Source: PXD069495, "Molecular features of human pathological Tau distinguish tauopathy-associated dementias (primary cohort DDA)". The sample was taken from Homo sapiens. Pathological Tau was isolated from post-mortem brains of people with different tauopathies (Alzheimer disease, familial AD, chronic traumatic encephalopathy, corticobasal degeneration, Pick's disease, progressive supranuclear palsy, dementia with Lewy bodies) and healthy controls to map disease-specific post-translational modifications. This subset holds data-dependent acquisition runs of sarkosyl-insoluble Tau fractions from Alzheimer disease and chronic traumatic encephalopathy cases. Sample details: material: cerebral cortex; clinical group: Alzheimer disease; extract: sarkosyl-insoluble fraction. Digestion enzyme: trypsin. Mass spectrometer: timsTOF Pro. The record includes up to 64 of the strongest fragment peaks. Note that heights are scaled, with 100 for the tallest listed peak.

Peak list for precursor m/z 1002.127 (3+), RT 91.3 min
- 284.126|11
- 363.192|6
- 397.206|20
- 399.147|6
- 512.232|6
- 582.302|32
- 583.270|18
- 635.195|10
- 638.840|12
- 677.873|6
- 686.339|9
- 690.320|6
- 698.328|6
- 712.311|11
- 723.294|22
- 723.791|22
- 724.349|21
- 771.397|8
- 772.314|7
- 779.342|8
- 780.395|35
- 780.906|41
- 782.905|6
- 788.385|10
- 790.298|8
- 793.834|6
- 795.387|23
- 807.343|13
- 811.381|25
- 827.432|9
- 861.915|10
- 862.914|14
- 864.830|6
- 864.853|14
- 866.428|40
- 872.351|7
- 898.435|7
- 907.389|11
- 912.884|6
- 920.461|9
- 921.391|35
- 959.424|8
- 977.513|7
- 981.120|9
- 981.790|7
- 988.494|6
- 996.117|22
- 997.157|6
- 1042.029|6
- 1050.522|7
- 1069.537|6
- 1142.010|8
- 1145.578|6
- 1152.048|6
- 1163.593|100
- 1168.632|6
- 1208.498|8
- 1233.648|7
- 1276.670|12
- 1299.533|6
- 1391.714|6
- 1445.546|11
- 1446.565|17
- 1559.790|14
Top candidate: SHC[Propionamide]IAEVENDEM[Oxidation]PADLPSLAADFVESK, firm, 99%
Modified residues: propionamide on C3 and oxidation on M12; Chemical formula: C127H198N32O48S2; Explained intensity: 64%; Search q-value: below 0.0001; Precursor neutral mass: 3003.359 Da; Residues whose order the peaks leave open: S1-C3, E8-M12, P13-A14, P17-L19, D22-V24, E25-K27
Ions assigned: 1163.593 y11, 866.428 y8, 780.395 y15²⁺, 921.391 b16²⁺, 582.302 y11²⁺, 811.381 b7, 795.387 y7, 996.117 p-H2O³⁺, 723.791 b12²⁺+i, 723.294 b12²⁺, 724.349 y6, 397.206 PADL internal, 583.270 b5, 864.853 b15²⁺, 1559.790 y15, 807.343 b14²⁺, 1276.670 y12, 638.840 y12²⁺, 1445.546 b12, 712.311 b6, 284.126 PAD internal, 771.397 y15-H2O²⁺, 1391.714 y13, 363.192 y3, 512.232 b4, 912.884 b16-NH3²⁺, 399.147 b3, 1145.578 y11-H2O